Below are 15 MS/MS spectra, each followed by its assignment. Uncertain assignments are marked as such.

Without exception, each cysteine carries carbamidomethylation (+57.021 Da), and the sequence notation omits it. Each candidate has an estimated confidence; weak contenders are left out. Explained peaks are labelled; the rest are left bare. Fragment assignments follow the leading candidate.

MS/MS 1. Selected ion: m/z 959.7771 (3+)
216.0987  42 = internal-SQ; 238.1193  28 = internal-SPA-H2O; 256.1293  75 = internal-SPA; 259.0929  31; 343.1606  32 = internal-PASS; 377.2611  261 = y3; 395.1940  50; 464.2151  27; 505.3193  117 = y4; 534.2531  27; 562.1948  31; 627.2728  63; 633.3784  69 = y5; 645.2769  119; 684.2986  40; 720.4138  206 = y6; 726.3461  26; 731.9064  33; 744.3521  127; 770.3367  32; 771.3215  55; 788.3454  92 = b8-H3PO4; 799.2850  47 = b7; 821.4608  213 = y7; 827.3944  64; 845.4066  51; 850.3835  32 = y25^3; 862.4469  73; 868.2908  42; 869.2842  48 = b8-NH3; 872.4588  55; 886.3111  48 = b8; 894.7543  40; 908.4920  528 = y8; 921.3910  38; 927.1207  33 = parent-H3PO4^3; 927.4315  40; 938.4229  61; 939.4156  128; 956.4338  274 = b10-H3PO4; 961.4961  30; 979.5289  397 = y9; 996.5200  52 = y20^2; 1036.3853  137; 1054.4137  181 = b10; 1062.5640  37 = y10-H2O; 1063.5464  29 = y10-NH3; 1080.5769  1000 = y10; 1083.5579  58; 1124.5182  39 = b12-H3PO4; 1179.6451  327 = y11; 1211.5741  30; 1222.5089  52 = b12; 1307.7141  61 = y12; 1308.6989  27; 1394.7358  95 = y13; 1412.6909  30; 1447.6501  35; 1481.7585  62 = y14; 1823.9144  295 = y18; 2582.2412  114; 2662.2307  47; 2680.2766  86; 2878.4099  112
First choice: QLSTS[Phospho]SDSPAPASSSSQVTASTSQQPVR[Label:13C(6)] (30%); or QLS[Phospho]TSSDSPAPASSSSQVTASTSQQPVR[Label:13C(6)] (30%); or QLST[Phospho]SSDSPAPASSSSQVTASTSQQPVR[Label:13C(6)] (20%); or QLSTSS[Phospho]DSPAPASSSSQVTASTSQQPVR[Label:13C(6)] (15%)

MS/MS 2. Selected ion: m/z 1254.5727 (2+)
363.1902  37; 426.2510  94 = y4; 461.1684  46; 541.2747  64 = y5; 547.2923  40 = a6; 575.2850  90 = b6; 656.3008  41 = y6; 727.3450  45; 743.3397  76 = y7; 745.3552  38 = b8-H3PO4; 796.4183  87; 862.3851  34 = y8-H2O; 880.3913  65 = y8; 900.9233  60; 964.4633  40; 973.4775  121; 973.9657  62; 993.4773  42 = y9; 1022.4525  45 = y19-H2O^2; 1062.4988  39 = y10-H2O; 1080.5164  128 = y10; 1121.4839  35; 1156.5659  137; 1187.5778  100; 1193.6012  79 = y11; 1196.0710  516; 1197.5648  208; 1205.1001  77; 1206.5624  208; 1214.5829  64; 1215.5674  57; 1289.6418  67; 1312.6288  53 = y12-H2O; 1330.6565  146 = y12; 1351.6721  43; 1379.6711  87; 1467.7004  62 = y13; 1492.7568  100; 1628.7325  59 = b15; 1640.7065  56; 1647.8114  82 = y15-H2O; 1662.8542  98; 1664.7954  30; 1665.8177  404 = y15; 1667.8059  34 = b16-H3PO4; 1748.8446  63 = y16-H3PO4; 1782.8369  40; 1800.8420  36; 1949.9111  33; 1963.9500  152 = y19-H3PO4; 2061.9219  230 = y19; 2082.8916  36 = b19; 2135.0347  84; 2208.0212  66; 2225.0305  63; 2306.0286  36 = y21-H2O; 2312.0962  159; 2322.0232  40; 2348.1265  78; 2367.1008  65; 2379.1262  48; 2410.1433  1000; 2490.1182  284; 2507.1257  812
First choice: AIFDGAST[Phospho]PTHHLSLHSDDSSTK[Label:2H(4)] (85%); or AIFDGAS[Phospho]TPTHHLSLHSDDSSTK[Label:2H(4)] (10%)
Precursor mass error: +1.6 ppm
Explained intensity: 30%
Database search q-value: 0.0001

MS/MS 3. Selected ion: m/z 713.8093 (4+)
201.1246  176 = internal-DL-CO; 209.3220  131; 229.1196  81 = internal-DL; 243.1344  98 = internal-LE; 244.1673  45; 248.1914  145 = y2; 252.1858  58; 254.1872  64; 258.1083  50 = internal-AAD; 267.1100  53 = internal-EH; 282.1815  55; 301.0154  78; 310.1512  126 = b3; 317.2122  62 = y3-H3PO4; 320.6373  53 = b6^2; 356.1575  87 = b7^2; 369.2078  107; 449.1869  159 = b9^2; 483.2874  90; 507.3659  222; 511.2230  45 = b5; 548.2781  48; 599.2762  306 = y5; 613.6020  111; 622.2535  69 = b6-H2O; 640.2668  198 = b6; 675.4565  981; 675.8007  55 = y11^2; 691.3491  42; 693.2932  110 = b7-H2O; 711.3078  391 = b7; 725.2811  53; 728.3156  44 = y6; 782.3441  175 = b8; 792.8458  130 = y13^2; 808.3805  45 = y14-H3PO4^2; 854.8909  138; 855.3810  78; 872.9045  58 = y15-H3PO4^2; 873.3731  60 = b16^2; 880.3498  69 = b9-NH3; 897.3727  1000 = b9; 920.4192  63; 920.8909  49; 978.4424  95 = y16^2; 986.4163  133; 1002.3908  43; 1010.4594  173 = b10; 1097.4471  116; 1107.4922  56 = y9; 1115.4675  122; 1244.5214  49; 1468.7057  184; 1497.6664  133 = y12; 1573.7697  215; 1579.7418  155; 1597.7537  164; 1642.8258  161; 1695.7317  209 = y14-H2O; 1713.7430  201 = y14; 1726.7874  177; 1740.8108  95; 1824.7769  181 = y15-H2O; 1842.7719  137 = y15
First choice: TAHNSEAADLEESFNEHELEPSS[Phospho]PK[Label:2H(4)] (90%); or TAHNSEAADLEESFNEHELEPS[Phospho]SPK[Label:2H(4)] (5%)
Precursor mass error: -1.5 ppm
Explained intensity: 56%

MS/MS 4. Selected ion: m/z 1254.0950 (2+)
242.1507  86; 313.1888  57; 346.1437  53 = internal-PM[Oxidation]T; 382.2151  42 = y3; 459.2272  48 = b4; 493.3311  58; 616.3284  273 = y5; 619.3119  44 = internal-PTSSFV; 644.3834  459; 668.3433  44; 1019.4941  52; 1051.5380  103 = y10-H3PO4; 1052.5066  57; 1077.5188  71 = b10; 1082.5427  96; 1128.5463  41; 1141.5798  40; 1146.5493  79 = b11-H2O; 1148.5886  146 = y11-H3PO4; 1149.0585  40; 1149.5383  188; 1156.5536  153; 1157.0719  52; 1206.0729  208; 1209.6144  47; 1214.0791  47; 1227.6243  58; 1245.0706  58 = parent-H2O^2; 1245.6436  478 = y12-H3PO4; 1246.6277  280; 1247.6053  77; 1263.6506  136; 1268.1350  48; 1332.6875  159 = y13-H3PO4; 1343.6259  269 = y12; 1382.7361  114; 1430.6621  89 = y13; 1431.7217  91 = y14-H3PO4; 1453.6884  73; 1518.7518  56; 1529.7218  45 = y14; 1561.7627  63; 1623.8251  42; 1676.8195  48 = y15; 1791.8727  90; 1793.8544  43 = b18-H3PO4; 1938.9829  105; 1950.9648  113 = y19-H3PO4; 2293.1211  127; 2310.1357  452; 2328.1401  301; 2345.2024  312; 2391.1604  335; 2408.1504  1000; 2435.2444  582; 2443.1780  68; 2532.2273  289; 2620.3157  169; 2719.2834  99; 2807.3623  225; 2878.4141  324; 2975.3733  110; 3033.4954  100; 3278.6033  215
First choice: IPM[Oxidation]TPTSSFVSPPPPTAS[Phospho]PHSNR[Label:13C(6)] (80%); or IPM[Oxidation]TPTSSFVSPPPPT[Phospho]ASPHSNR[Label:13C(6)] (5%)

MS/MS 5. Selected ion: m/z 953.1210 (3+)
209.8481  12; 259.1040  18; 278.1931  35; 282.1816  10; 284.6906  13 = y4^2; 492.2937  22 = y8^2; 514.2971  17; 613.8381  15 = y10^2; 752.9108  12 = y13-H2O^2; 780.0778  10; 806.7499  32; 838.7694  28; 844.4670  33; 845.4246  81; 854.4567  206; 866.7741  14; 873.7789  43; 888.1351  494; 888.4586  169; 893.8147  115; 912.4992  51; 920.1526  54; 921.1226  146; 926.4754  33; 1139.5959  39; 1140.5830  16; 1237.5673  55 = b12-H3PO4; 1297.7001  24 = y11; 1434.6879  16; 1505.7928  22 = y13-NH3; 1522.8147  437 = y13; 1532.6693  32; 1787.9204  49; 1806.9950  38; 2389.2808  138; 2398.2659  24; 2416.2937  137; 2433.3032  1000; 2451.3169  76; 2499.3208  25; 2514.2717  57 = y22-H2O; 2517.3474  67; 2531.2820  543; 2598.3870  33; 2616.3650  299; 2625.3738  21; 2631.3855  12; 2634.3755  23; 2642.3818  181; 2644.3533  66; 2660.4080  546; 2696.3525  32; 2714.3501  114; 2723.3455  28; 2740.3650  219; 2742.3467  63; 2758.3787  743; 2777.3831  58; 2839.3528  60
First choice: SGT[Phospho]PPR[Label:13C(6)]QGSITS[Phospho]PQANEQSVTPQR[Label:13C(6)]R[Label:13C(6)] (30%); or S[Phospho]GTPPR[Label:13C(6)]QGSITS[Phospho]PQANEQSVTPQR[Label:13C(6)]R[Label:13C(6)] (25%); or S[Phospho]GT[Phospho]PPR[Label:13C(6)]QGSITSPQANEQSVTPQR[Label:13C(6)]R[Label:13C(6)] (10%); or SGT[Phospho]PPR[Label:13C(6)]QGS[Phospho]ITSPQANEQSVTPQR[Label:13C(6)]R[Label:13C(6)] (10%)

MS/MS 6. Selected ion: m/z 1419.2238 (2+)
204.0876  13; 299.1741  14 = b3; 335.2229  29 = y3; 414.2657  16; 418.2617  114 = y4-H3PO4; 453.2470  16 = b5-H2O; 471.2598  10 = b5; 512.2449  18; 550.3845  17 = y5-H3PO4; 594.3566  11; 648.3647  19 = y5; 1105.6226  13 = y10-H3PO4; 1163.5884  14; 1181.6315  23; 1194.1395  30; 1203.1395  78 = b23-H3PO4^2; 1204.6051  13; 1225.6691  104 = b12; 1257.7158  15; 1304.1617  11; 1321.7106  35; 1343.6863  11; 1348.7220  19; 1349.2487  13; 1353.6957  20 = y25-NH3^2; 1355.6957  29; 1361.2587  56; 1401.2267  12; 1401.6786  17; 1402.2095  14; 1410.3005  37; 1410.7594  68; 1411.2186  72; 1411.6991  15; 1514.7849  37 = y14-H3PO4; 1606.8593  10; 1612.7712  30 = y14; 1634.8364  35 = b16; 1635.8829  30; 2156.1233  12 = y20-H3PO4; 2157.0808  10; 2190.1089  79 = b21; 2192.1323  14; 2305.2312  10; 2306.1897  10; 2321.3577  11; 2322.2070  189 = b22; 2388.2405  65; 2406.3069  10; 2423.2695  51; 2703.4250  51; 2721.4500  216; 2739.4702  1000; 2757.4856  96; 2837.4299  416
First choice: NALTALFTSSGR[Label:13C(6)]PPSQPNTQDK[Label:2H(4)]T[Phospho]PSK[Label:2H(4)] (80%); or NALTALFTSSGR[Label:13C(6)]PPSQPNTQDK[Label:2H(4)]TPS[Phospho]K[Label:2H(4)] (10%)

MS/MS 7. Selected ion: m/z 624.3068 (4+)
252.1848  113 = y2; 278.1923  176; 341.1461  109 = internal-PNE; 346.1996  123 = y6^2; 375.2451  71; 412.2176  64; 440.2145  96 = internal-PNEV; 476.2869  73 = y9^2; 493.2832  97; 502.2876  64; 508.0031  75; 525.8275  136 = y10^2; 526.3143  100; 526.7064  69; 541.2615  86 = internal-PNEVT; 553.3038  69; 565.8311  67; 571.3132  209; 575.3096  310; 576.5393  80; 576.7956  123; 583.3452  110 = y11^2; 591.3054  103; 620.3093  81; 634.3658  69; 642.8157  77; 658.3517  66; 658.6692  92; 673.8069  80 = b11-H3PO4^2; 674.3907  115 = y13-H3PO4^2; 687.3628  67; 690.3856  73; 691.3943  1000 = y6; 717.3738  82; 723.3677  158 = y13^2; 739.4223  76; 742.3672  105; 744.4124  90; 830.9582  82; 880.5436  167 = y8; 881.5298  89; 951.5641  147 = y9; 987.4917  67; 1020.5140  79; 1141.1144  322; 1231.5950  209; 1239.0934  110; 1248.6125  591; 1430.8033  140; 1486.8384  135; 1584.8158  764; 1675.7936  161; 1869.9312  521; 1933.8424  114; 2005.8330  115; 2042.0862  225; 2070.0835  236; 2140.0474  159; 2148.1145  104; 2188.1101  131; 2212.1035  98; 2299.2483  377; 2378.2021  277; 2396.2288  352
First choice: K[Label:2H(4)]ES[Phospho]K[Label:2H(4)]EEETS[Phospho]IDVAGK[Label:2H(4)]PNEVTK[Label:2H(4)] (45%); or K[Label:2H(4)]ESK[Label:2H(4)]EEET[Phospho]S[Phospho]IDVAGK[Label:2H(4)]PNEVTK[Label:2H(4)] (40%)

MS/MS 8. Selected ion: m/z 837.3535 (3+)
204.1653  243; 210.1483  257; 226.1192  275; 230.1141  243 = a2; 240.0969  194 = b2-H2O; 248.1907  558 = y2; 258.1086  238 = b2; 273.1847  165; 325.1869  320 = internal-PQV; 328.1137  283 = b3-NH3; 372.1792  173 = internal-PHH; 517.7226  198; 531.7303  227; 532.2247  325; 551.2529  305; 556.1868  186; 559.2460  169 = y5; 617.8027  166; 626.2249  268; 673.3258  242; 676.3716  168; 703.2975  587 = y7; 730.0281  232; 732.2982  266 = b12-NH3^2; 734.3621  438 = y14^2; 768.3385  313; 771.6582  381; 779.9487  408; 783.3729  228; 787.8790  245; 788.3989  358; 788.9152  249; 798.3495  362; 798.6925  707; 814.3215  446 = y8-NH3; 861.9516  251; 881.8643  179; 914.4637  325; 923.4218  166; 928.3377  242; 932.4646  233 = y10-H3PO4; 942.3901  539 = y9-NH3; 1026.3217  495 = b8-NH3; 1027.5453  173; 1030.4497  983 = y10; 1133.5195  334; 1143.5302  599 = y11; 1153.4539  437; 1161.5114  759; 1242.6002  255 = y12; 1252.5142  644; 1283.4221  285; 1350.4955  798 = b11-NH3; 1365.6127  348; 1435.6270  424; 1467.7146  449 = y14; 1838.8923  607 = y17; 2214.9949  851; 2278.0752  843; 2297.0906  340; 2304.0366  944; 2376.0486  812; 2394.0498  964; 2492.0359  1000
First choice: QESCS[Phospho]PHHPQVLAQQGSGSS[Phospho]PK[Label:2H(4)] (75%); or QESCS[Phospho]PHHPQVLAQQGSGS[Phospho]SPK[Label:2H(4)] (5%); or QES[Phospho]CSPHHPQVLAQQGSGSS[Phospho]PK[Label:2H(4)] (5%)

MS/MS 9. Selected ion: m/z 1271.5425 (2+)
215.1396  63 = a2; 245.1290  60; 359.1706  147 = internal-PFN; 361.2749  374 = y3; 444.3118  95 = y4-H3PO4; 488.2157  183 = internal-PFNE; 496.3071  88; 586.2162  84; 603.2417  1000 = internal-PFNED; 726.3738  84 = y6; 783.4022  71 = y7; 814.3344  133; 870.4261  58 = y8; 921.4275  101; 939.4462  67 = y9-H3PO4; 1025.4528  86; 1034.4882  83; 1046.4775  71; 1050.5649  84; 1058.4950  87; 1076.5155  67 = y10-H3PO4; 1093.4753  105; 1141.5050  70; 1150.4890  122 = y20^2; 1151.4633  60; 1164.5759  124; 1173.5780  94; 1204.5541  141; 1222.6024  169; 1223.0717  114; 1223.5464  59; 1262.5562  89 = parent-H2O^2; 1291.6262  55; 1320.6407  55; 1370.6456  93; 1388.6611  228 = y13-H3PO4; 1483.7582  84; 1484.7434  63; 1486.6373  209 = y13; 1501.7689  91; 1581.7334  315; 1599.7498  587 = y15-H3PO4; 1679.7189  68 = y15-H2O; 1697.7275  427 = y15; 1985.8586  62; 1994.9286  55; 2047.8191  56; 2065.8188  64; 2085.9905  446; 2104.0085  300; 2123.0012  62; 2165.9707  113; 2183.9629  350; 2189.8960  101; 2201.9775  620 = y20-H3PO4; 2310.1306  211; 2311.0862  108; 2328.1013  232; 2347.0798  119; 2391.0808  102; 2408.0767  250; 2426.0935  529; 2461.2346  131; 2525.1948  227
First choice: EIPFNEDPNPNTHS[Phospho]SGPST[Phospho]PLK[Label:2H(4)] (70%); or EIPFNEDPNPNTHSS[Phospho]GPST[Phospho]PLK[Label:2H(4)] (5%); or EIPFNEDPNPNTHS[Phospho]SGPS[Phospho]TPLK[Label:2H(4)] (5%)

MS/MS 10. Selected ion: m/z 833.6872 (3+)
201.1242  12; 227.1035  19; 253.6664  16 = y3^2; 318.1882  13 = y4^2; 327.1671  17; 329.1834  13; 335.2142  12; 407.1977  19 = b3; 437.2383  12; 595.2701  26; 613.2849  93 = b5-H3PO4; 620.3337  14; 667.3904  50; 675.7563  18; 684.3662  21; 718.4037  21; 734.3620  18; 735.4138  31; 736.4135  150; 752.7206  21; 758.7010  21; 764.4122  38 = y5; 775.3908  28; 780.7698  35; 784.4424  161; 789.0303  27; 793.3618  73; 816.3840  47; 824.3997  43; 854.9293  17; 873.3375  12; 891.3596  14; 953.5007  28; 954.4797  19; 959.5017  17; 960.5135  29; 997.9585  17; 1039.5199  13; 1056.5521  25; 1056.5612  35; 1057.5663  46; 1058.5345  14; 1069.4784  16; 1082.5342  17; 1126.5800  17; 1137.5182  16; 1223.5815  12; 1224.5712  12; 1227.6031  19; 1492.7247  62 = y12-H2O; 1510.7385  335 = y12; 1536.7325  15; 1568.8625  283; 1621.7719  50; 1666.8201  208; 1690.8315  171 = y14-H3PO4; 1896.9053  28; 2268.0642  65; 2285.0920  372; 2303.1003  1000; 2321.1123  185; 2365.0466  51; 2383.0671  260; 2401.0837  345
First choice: ER[Label:13C(6)]DHS[Phospho]PT[Phospho]PSVFNSDEER[Label:13C(6)]YR[Label:13C(6)] (85%)
Precursor mass error: -0.1 ppm
Explained intensity: 15%
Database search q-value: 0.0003

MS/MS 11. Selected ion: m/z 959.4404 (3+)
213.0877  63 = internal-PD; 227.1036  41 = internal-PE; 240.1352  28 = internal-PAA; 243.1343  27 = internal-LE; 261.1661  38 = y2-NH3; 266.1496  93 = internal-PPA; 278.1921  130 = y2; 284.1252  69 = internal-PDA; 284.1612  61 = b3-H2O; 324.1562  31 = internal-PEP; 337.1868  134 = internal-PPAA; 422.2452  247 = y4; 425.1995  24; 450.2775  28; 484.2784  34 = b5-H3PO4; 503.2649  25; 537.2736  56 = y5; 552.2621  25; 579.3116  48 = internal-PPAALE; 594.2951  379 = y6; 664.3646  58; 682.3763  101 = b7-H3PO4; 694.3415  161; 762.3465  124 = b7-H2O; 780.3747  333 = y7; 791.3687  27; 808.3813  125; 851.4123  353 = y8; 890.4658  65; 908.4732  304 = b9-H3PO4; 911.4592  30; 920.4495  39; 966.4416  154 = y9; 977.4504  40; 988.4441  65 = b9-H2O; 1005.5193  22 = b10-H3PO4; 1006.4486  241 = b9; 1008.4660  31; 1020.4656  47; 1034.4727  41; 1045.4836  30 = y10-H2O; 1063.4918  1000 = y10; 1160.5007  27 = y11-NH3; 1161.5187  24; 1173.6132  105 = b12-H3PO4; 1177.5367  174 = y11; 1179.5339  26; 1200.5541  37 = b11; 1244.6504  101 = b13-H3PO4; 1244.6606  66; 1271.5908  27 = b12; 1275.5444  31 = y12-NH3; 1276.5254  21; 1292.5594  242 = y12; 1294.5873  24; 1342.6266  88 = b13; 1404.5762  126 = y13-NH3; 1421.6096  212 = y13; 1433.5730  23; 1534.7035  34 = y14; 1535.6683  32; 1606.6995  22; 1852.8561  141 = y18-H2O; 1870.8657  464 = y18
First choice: ITSIS[Phospho]PTPEPPAALEDNPDAWGDGSPR[Label:13C(6)] (65%); or ITS[Phospho]ISPTPEPPAALEDNPDAWGDGSPR[Label:13C(6)] (15%); or IT[Phospho]SISPTPEPPAALEDNPDAWGDGSPR[Label:13C(6)] (10%); or ITSISPT[Phospho]PEPPAALEDNPDAWGDGSPR[Label:13C(6)] (10%)

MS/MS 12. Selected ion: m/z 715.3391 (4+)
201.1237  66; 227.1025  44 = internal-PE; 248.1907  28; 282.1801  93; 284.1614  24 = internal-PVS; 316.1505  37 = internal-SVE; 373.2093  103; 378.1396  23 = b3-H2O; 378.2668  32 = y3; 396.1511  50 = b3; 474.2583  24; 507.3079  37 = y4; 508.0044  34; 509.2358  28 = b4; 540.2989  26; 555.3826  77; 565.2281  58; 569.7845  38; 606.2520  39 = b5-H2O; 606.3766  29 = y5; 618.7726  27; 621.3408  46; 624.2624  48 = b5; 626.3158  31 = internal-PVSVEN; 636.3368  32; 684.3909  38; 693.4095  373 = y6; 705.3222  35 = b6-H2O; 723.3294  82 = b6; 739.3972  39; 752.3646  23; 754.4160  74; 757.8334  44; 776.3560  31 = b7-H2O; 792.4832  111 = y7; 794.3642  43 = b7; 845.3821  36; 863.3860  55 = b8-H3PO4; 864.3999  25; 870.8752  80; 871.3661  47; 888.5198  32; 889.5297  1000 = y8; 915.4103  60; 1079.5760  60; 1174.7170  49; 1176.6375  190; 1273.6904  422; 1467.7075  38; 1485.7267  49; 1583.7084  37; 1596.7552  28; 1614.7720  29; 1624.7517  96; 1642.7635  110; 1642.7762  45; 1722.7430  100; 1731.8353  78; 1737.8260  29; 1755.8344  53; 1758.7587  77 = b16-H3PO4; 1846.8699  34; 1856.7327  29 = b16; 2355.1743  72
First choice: EEHLDVAS[Phospho]PDK[Label:2H(4)]ASS[Phospho]PELPVSVENIK[Label:2H(4)] (65%); or EEHLDVAS[Phospho]PDK[Label:2H(4)]AS[Phospho]SPELPVSVENIK[Label:2H(4)] (20%); or EEHLDVASPDK[Label:2H(4)]AS[Phospho]S[Phospho]PELPVSVENIK[Label:2H(4)] (10%)

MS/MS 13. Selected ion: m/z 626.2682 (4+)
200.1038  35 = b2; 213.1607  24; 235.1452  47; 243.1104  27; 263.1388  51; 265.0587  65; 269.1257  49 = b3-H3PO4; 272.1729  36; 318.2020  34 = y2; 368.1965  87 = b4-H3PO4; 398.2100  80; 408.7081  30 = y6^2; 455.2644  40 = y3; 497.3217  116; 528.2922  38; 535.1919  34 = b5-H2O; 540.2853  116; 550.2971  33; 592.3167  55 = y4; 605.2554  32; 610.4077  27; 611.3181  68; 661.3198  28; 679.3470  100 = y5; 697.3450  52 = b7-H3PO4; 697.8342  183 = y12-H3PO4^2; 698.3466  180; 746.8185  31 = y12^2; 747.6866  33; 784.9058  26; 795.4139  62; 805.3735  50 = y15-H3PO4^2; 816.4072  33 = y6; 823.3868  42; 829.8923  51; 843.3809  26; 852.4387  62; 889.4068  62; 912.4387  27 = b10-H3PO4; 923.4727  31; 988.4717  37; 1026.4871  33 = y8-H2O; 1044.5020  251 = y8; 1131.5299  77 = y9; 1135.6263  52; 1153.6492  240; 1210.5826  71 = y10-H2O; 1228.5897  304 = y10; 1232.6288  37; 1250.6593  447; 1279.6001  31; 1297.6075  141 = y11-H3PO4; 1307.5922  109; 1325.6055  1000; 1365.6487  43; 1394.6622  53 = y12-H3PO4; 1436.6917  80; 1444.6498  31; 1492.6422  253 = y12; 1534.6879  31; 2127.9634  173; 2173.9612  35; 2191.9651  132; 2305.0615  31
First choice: AQS[Phospho]VSLEGSAPS[Phospho]PSPMHSHHHR[Label:13C(6)] (85%); or AQSVS[Phospho]LEGSAPS[Phospho]PSPMHSHHHR[Label:13C(6)] (10%)
Precursor mass error: +1.3 ppm
Explained intensity: 34%
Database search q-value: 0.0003

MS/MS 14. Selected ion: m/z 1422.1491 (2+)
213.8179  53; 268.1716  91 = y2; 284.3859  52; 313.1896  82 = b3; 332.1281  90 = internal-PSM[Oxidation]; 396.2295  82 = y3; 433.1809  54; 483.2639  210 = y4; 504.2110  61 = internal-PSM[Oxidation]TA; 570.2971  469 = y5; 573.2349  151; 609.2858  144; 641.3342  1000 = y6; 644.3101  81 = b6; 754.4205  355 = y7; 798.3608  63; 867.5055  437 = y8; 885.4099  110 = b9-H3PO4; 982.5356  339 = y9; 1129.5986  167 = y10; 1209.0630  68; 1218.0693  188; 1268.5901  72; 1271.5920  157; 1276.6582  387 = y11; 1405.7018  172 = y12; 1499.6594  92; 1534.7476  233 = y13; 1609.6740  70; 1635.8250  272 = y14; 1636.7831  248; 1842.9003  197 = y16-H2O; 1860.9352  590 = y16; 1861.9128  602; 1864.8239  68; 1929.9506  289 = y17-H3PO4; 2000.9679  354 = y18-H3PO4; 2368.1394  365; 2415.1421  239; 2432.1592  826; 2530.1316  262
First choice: IAQPSM[Oxidation]TAS[Phospho]PQTEEFFDLIASSQSR[Label:13C(6)] (98%)
Precursor mass error: +0.3 ppm
Explained intensity: 62%

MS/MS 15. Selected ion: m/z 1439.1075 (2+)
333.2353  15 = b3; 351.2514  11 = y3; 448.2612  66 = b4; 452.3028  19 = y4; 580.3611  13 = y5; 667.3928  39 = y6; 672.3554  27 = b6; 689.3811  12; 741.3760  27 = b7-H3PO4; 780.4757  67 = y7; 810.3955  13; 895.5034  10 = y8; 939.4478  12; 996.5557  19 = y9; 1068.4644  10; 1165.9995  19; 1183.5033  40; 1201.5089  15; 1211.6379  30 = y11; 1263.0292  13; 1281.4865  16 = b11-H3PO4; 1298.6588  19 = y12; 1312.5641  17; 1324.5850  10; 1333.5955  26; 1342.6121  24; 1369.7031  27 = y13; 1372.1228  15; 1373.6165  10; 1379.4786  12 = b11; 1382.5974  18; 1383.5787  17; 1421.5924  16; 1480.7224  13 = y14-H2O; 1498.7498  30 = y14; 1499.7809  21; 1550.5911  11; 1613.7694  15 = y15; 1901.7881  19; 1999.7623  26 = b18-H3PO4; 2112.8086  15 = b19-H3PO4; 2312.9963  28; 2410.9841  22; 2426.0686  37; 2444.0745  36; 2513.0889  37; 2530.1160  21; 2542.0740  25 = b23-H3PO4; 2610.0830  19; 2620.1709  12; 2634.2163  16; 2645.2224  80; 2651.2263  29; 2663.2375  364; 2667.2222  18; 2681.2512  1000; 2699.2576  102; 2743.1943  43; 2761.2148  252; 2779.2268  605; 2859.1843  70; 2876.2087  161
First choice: GLR[Label:13C(6)]DSHS[Phospho]S[Phospho]EEDEASSQTDLSQTISK[Label:2H(4)] (80%); or GLR[Label:13C(6)]DS[Phospho]HSS[Phospho]EEDEASSQTDLSQTISK[Label:2H(4)] (10%)

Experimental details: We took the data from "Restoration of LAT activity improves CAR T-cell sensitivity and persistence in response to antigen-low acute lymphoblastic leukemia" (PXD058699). Organism(s): Homo sapiens. The proteins had been digested by trypsin. Analysis was carried out on Q Exactive HF-X. Processing: isotope clusters collapsed and converted to charge 1; other peaks left as measured.